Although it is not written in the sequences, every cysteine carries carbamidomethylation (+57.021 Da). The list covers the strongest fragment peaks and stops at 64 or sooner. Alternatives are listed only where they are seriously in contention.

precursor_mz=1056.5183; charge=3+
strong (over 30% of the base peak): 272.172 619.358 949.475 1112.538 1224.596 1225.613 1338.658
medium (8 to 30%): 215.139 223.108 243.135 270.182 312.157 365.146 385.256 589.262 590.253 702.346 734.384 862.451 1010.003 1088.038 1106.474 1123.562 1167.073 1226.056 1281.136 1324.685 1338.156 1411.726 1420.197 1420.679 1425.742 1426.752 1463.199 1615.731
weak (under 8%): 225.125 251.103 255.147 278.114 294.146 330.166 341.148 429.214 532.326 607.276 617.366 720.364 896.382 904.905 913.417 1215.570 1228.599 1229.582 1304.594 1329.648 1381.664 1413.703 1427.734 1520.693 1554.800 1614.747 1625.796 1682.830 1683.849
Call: ELSYNIDSAGVGGTVEQTVIYSQDSFLPR + a sodium ion in place of a proton (+21.982 Da) (site open) (probable, 90%)
Peak labels: 215.139 (a2), 223.108 (internal SY-CO), 225.125 (b2-H2O), 243.135 (b2), 251.103 (internal SY), 255.147 (y2-NH3), 272.172 (y2), 278.114 (internal YN), 312.157 (b3-H2O), 330.166 (b3), 365.146 (internal SYN), 385.256 (y3), 532.326 (y4), 589.262 (b5-H2O), 590.253 (b5-NH3), 607.276 (b5), 619.358 (y5), 702.346 (b6-H2O), 720.364 (b6), 734.384 (y6), 862.451 (y7), 949.475 (y8), 1010.003 (y18(2+)), 1088.038 (y20(2+)), 1112.538 (y9), 1123.562 (y21(2+)), 1167.073 (y22(2+)), 1215.570 (y23-H2O(2+)), 1224.596 (y23(2+)), 1225.613 (y10), 1281.136 (y24(2+)), 1324.685 (y11), 1329.648 (y25-NH3(2+)), 1338.156 (y25(2+)), 1338.658 (y25(2+) iso1), 1425.742 (y12), 1426.752 (y12 iso1), 1463.199 (y27(2+)), 1614.747 (b16)

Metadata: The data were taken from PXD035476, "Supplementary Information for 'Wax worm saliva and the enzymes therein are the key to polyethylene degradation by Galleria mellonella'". Organism: Galleria mellonella. Recorded for this sample: material: saliva; time: larva; medium: beeswax. Protease: trypsin. Instrument for these spectra: Q Exactive HF.